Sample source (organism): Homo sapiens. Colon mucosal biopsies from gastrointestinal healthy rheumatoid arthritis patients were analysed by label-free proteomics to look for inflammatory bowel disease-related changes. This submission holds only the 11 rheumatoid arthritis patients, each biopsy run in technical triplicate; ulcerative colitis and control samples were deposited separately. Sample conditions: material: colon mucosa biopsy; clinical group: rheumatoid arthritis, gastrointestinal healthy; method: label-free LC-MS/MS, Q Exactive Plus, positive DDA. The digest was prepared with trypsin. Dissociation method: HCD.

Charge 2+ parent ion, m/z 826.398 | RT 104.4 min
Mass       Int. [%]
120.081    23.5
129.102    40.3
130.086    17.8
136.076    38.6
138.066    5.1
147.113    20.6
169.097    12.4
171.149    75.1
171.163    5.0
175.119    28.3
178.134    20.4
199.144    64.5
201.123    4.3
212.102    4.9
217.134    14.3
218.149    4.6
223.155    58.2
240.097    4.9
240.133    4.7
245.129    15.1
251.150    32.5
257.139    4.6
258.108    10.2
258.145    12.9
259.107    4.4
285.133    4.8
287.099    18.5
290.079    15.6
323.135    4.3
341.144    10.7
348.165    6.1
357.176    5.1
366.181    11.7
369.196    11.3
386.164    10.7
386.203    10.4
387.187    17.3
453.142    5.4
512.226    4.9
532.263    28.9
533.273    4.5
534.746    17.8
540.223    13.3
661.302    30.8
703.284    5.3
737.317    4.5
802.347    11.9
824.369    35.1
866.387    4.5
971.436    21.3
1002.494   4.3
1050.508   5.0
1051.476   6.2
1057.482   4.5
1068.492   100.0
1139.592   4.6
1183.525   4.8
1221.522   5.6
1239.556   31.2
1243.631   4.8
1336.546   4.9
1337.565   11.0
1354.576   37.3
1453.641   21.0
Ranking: {"VVVN(+0.98)GNPFYEYGHR": "95%"}
Elemental formula: C76H106N20O22; Calculated mass: 1650.7791 Da; Matched intensity: 60%; Bonds covered: 10 of 13; Protein match: Galectin-4 (LGALS4, P56470); Position in protein: 114-127; Organism: Homo sapiens; Observed mass: 1650.781 Da; Order taken from the database: G5-N6, G12-H13
Peaks accounted for:
y1	175.119
y3	369.196
y4	532.263
y5	661.302
y6	824.369
y7	971.436
y8	1068.492
y8^2	534.746
y10	1239.556
y11	1354.576
y12	1453.641
b2	199.144
y8-NH3	1051.476
y10-H2O	1221.522
y11-NH3	1337.565
a2	171.149
int NP	212.102
int PF-CO	217.134
int PF	245.129
int N(+0.98)GN	287.099
int VN(+0.98)GN	386.164
imm(F)	120.081
imm(Y)	136.076